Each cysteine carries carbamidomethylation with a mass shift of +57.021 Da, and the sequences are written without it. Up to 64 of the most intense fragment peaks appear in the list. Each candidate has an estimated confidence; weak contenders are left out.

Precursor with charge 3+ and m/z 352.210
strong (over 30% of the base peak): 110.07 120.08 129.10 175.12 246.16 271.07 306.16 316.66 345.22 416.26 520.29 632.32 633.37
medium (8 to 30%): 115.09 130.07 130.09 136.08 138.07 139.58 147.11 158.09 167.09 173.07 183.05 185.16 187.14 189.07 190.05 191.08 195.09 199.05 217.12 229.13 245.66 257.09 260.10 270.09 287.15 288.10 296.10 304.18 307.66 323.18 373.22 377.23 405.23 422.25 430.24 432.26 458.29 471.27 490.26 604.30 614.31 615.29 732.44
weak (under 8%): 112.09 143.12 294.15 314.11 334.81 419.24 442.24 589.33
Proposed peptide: KGHVLFRPT
Confidence: 99%
Formula: C49H79N15O11
Calculated monoisotopic mass: 1053.6083 Da
Explained intensity: 31%
Cleavages seen: 5 of 8
Precursor neutral mass: 1053.608 Da
What each peak is: 520.29 is y4, 110.07 is imm H, 633.37 is y5, 306.16 is b3-NH3, 120.08 is imm F, 323.18 is b3, 405.23 is b4-NH3, 217.12 is y2, 732.44 is y6, 422.25 is b4, 373.22 is y3, 112.09 is imm R-NH3, 294.15 is int(GHV)

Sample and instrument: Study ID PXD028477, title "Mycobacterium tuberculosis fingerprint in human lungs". The study's record names Homo sapiens and Mycobacterium tuberculosis H37Rv. Conditions of this sample: material: exhaled breath condensate; extract: total protein, trypsin digest. Proteins were digested with trypsin. Measured on Q Exactive HF-X.